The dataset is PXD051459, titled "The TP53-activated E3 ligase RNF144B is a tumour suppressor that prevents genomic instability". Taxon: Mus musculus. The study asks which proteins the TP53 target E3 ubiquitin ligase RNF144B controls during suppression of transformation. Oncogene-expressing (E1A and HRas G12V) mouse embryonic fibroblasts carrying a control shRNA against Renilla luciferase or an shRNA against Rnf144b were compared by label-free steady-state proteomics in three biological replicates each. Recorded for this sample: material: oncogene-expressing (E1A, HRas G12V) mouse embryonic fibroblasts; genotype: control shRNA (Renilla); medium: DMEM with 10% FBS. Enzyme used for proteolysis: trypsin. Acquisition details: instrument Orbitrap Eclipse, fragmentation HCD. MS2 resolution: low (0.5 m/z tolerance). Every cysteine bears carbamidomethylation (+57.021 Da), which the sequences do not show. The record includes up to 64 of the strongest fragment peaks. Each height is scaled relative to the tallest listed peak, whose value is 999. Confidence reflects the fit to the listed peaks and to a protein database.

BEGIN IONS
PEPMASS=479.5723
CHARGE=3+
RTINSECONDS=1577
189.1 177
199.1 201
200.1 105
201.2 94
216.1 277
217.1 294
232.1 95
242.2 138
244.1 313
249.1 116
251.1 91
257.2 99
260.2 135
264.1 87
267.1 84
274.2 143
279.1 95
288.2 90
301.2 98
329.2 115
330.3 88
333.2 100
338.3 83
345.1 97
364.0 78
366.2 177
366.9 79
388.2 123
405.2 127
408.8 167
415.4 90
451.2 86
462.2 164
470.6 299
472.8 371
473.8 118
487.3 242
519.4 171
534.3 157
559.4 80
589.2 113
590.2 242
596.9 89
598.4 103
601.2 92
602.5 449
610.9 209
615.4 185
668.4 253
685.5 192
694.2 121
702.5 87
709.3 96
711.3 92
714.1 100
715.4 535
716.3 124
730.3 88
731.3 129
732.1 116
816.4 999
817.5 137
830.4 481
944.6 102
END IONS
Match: TDYLKPEAGETGR
Est. probability: 99%
Chemical formula: C61H97N17O23
Theoretical neutral mass: 1435.6943 Da
Intensity explained: 34%
Bond coverage: 9 of 12
Residues the ladder does not order: Y3-L4, P6-E7, G12-R13
Matched peaks:
mz,ion
232.1,y2 +GR
333.2,y3 +T
462.2,y4 +E
519.4,y5 +G
590.2,y6 +A
816.4,y8 +PE
408.8,y8^2+
944.6,y9 +K
472.8,y9^2+
610.9,y11^2+ +YL
668.4,y12^2+ +D
217.1,b2 +TD
199.1,b2-H2O
189.1,a2
817.5,y8 iso1